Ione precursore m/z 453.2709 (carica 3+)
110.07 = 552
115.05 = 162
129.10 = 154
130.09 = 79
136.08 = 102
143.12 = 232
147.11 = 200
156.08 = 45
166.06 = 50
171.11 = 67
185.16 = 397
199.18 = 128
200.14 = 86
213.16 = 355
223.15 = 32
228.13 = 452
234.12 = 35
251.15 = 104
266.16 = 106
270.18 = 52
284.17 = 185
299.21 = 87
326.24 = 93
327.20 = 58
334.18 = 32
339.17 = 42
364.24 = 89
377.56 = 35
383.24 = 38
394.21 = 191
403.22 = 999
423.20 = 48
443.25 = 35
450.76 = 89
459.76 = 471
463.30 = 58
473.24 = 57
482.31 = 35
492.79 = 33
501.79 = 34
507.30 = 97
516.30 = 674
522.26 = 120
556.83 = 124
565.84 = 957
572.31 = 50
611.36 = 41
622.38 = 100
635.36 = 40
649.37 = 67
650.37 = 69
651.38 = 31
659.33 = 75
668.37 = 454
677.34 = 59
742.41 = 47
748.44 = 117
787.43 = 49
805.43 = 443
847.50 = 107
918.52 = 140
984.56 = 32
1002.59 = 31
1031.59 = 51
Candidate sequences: {"GGLVLIHGEVVHK": "99%"}
Elemental formula: C62H104N18O16
Calculated mass: 1356.7878 Da
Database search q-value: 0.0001
Taxon: Rattus norvegicus
Precursor neutral mass: 1356.791 Da
Residues whose order the peaks leave open: none
Peak labels:
147.11 y1
284.17 y2
383.24 y3
482.31 y4
611.36 y5
668.37 y6
805.43 y7
403.22 y7^2
918.52 y8
459.76 y8^2
1031.59 y9
516.30 y9^2
565.84 y10^2
377.56 y10^3
622.38 y11^2
115.05 b2
228.13 b3
327.20 b4
129.10 y1-H2O
130.09 y1-NH3
266.16 y2-H2O
650.37 y6-H2O
394.21 y7-H2O^2
450.76 y8-H2O^2
507.30 y9-H2O^2
556.83 y10-H2O^2
200.14 a3
299.21 a4
143.12 GL-CO internal
171.11 GL internal
185.16 LV-CO internal
213.16 LV internal
223.15 IH-CO internal
251.15 IH internal
270.18 GLV internal
326.24 LVL internal
364.24 LIH internal
423.20 HGEV internal
463.30 VLIH internal
110.07 H immonium

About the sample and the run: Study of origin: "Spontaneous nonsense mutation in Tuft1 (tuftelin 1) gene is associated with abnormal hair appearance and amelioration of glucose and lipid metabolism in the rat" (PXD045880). The sample was taken from Rattus norvegicus. The sample: strain: BXH6 recombinant inbred; material: liver; genotype: Tuft1 nonsense mutant. Digestion protease: trypsin. For these measurements the instrument was Orbitrap Exploris 480 and fragmentation was done by HCD.